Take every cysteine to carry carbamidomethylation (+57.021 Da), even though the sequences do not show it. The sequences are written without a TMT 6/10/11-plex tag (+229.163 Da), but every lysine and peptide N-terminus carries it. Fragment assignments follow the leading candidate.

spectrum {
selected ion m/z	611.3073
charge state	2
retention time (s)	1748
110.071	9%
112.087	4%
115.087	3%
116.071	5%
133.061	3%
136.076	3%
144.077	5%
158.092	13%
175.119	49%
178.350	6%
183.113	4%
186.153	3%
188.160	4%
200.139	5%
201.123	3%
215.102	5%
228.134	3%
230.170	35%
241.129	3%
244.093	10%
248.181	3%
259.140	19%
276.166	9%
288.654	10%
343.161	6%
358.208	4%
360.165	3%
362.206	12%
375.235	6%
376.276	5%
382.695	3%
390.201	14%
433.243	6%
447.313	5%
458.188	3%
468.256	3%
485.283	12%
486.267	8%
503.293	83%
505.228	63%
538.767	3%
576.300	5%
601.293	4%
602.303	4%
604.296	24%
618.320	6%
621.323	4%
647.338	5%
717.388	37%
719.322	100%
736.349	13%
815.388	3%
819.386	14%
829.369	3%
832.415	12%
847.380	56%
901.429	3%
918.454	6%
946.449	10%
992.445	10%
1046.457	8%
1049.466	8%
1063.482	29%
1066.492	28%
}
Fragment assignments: 175.119 is y1 +R; 276.166 is y2 +T; 375.235 is y3 +V; 503.293 is y4 +Q; 618.320 is y5 +D; 717.388 is y6 +V; 832.415 is y7 +D; 390.201 is b1 +C; 505.228 is b2 +D; 604.296 is b3 +V; 719.322 is b4 +D; 847.380 is b5 +Q; 946.449 is b6 +V; 158.092 is y1-NH3; 259.140 is y2-NH3; 358.208 is y3-NH3; 485.283 is y4-H2O; 486.267 is y4-NH3; 601.293 is y5-NH3; 815.388 is y7-NH3; 829.369 is b5-H2O; 362.206 is a1; 576.300 is a3; 819.386 is a5; 918.454 is a6; 602.303 is prec-H2O 2+; 183.113 is int. VT-H2O; 200.139 is int. QV-CO; 201.123 is int. VT; 215.102 is int. DV; 228.134 is int. QV; 244.093 is int. DQ; 343.161 is int. VDQ; 458.188 is int. DVDQ; 112.087 is immonium R-NH3; 230.170 is whole tag
Leading candidate: CDVDQVTR (0.99)
Modifications: only the fixed ones | Molecular formula: C46[13C]4H85N14[15N]O18S | Precursor mass error: -1.8 ppm | Matched intensity: 77% | Bonds covered: 7 of 7 | Measured neutral mass: 1220.600 Da | Cleavage: one end was not made by the enzyme

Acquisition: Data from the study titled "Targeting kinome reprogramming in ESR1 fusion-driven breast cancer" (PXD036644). Species listed for the study: Homo sapiens and Mus musculus. Conditions of this sample: material: patient-derived xenograft tumor; clinical group: ER-positive breast cancer; fraction: 05. The protease here was trypsin. The mass spectrometer used was LTQ Orbitrap, with HCD as the fragmentation method.